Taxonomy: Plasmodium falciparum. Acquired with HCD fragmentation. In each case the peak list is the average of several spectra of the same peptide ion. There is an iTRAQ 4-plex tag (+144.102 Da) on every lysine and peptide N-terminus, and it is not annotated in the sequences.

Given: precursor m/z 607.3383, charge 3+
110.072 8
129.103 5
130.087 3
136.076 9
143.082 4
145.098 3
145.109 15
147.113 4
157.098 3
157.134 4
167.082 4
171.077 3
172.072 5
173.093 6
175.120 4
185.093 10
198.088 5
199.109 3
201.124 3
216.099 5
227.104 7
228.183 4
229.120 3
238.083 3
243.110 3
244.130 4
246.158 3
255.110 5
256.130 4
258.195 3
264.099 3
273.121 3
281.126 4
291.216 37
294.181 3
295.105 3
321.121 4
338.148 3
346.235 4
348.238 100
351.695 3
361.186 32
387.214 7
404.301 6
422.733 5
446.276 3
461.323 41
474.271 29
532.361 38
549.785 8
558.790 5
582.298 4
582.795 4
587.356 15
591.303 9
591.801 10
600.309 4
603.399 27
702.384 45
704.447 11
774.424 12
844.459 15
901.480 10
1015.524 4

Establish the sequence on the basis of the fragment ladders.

The precursor at m/z 607.3383, charge 3+, has a neutral mass of 1818.993 Da.

y series read C-terminus first; origin at water plus a proton (19.018):
y1 291.216: +272.198 = K(+144.10)
y2 348.238: +57.022 = G
y3 461.323: +113.085 = L/I
y4 532.361: +71.038 = A
y5 603.399: +71.038 = A
y6 704.447: +101.048 = T
Going from the last y ion to the whole peptide (MH+): 1115.55 = a gap of unknown composition

b ladder (N-terminus first), start = proton (1.007):
b1 246.158: +245.151 = T with the terminal +144.10
b2 361.186: +115.028 = D
b3 474.271: +113.085 = L/I
b4 587.356: +113.085 = L/I
b5 702.384: +115.028 = D
b7 844.459: +142.075 = possibly A + A
b8 901.480: +57.021 = G
b9 1015.524: +114.044 = N

Across the two ladders, b 1015.524 to the complement of y 704.447: 101.04 = T

From these steps alone: TDLLD<142.075>GNTTAALGK. Each L may be isoleucine.

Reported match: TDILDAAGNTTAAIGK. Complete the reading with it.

AA weighs 142.074, for the gap of 142.075.
Its calculated mass is 1818.993 Da, and the precursor gives 1818.993.

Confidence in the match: very strong, 99%
Marked peaks: 143.08: int(AA), 145.10: int(TA-CO), 145.11: intact tag, 172.07: int(GN), 173.09: int(TA), 198.09: int(NT-H2O), 201.12: int(DI-CO), 216.10: int(NT), 229.12: int(DI), 243.11: int(AGN), 244.13: int(TAA), 246.16: b1+, 255.11: int(GNT-H2O), 273.12: int(GNT), 291.22: y1+, 348.24: y2+, 361.19: b2+, 446.28: a3+, 461.32: y3+, 474.27: b3+, 532.36: y4+, 587.36: b4+, 603.40: y5+, 702.38: b5+, 704.45: y6+, 844.46: b7+, 901.48: b8+, 1015.52: b9+